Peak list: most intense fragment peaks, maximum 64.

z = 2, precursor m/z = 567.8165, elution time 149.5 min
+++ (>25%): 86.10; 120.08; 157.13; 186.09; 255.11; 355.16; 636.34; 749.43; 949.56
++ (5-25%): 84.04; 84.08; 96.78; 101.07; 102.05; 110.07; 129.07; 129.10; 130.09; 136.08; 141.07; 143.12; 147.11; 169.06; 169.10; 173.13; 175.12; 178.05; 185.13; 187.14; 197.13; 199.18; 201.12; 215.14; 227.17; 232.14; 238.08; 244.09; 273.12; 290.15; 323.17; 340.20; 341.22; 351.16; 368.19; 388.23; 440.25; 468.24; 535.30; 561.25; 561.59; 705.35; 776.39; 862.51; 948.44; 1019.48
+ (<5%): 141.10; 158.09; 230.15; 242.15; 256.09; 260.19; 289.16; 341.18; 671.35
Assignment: GQSIITFVNR
Assignment confidence: 99%
Modified residues: none
Monoisotopic mass: 1133.6193 Da
Error: -0.8 ppm
Share of listed intensity explained: 58%
Cleavages seen: 8 of 9
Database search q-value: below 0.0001
Neutral mass: 1133.618 Da
Order not fixed by the main ion series: G1-Q2
Interpreted peaks: imm L/I at 86.10, y_6 at 749.43, y_5 at 636.34, b_2 at 186.09, b_3-H2O at 255.11, imm F at 120.08, b_2-NH3 at 169.06, y_1 at 175.12, b_3 at 273.12, y_7 at 862.51, y_4 at 535.30, b_4-H2O at 368.19, II internal at 227.17, SI-CO internal at 173.13, imm Q-NH3 at 84.04, IT-CO internal at 187.14, imm Q at 101.07, SI internal at 201.12, II-CO internal at 199.18, y_3 at 388.23, IT internal at 215.14, IT-H2O internal at 197.13, y_2 at 289.16, a_2 at 158.09, b_3-NH3 at 256.09

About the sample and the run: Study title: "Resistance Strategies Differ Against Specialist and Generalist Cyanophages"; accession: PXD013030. The sample: organism: Synechococcus; treatment: cyanophage infection. Digest: trypsin. The mass spectrometer used was Q Exactive, with HCD as the fragmentation method.